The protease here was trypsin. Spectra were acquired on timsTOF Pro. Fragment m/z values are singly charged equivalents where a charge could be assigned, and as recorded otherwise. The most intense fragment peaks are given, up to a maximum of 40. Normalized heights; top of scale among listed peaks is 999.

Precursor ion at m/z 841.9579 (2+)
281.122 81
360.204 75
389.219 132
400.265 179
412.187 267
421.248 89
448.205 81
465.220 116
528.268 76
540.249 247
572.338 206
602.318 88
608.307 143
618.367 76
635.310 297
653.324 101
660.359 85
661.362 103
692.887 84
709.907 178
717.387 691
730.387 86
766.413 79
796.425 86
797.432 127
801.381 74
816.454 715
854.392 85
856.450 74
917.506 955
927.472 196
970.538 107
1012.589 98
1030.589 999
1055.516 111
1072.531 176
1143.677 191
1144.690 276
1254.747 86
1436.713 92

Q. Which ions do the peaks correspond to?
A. internal-FQI at 389.219, y3 at 400.265, b3 at 412.187, b4 at 540.249, y10^2 at 572.338, b5-18 at 635.310, b5 at 653.324, y12^2 at 709.907, y6 at 717.387, b6 at 766.413, y7 at 816.454, y8 at 917.506, y9-18 at 1012.589, y9 at 1030.589, y10 at 1143.677

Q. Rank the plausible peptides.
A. TYFQIITVTTDKPR
ID confidence: firm

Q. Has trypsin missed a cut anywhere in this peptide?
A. No missed sites.

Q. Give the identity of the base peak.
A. What appears at m/z 1030.589 is y9, namely the last 9 residues (ITVTTDKPR), charge 1+.